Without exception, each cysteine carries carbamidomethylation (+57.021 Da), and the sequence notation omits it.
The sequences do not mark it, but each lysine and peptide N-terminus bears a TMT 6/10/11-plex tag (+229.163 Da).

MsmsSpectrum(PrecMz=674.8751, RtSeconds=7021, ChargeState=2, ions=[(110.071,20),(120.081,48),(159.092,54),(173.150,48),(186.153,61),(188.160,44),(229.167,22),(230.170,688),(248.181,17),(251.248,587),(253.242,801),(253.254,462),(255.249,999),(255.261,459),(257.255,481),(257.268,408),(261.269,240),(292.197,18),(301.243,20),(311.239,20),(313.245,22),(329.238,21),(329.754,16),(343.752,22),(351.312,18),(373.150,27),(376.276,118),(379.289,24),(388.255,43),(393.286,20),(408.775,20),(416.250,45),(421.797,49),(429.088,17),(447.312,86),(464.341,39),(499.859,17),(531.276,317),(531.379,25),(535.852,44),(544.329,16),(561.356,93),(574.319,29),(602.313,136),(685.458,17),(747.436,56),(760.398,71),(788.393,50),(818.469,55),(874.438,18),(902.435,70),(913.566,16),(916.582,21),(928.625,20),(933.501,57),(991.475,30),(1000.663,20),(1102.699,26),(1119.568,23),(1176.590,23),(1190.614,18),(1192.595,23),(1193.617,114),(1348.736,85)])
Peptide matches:
1. WDAWNAK 99%
Molecular formula: C58[13C]8H95N13[15N]2O15
Precursor error: +1.1 ppm
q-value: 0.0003
Protein: Diazepam binding inhibitor, acyl-CoA binding protein (A0A3Q2GR28)
Protein positions: 55-61
Organism: Cyprinodon variegatus
Neutral mass: 1347.736 Da
Assignments: imm. W 159.092 | intact tag 230.170 | y1 376.276 | a1 388.255 | b1 416.250 | y2 447.312 | b2 531.276 | y3-NH3 544.329 | y3 561.356 | a3 574.319 | b3 602.313 | y4 747.436 | a4 760.398 | b4 788.393 | y5 818.469 | a5 874.438 | b5 902.435 | y6 933.501 | prec 1348.736

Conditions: The sample originates from Cyprinodon variegatus. Proteolytic enzyme: trypsin. For these measurements the instrument was LTQ Orbitrap Elite.